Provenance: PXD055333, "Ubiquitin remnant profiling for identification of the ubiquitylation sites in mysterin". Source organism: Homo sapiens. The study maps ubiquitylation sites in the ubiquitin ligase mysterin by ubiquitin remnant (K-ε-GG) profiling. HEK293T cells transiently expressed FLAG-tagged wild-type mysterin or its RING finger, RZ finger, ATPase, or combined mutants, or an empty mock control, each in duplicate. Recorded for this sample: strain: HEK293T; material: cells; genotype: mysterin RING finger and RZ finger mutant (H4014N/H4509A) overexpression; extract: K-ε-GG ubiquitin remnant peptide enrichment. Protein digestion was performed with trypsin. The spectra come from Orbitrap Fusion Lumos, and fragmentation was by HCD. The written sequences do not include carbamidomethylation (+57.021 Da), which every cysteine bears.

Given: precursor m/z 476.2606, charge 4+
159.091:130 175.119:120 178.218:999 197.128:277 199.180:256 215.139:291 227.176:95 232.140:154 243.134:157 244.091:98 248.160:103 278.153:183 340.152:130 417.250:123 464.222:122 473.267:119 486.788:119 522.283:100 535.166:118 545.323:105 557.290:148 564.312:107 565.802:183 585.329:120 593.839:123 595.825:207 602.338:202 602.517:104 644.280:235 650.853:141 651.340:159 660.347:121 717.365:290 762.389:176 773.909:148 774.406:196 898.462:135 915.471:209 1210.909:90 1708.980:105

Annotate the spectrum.
175.119 (y1); 417.250 (y2); 545.323 (y3); 602.338 (y4); 915.471 (y7); 522.283 (y8++); 595.825 (y9++); 717.365 (y11++); 773.909 (y12++); 227.176 (b2); 650.853 (b11++); 898.462 (y7-NH3); 651.340 (y10-NH3++); 199.180 (a2); 774.406 (y12++ isotope)

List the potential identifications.
ILELDQFKGQQGQK(gg)R
ID confidence: 99%

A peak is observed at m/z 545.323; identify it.
It is y3 at m/z 545.323: the last 3 residues (QKR), charge 1+.